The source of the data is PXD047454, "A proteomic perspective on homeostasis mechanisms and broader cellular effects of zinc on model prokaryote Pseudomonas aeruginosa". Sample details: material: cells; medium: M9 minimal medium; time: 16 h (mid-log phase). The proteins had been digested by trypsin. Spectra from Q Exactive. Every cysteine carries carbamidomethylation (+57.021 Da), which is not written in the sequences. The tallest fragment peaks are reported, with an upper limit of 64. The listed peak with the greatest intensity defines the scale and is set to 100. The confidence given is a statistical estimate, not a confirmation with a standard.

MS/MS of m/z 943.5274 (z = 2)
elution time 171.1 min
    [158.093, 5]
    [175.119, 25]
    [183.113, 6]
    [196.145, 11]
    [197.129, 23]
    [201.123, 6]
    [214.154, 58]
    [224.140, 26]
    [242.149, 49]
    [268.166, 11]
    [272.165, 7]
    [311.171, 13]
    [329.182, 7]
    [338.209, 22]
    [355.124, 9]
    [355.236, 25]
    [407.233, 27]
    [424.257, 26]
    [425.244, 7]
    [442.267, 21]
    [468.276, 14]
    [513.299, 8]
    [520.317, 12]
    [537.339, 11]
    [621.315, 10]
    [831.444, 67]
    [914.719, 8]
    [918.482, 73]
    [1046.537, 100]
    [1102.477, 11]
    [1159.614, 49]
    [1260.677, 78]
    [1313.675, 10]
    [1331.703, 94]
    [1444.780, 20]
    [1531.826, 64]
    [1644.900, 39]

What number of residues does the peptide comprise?
Residue count: 17.

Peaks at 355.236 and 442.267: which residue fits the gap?
Gap of 87.031 observed, consistent with residue mass 87.032 for serine (S).

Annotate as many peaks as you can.
y1: 175.119
y5: 621.315
y7: 831.444
y8: 918.482
y9: 1046.537
y10: 1159.614
y11: 1260.677
y12: 1331.703
y13: 1444.780
y14: 1531.826
y15: 1644.900
b2: 242.149
b3: 355.236
b4: 442.267
y1-NH3: 158.093
y12-H2O: 1313.675
b2-H2O: 224.140
b3-NH3: 338.209
b4-H2O: 424.257
b4-NH3: 425.244
b5-H2O: 537.339
a2: 214.154
int(IS-H2O): 183.113
int(IS): 201.123
int(PLG): 268.166
int(IQS-H2O): 311.171
int(IQS): 329.182

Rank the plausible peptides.
QIISLATIQSPLGNQFR (prob. 99%)

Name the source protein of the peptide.
Protein translocase subunit SecD (secD, Q9HXI1), residues 397 to 413.

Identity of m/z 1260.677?
The m/z 1260.677 peak is y11, meaning the last 11 residues (TIQSPLGNQFR), charge 1+.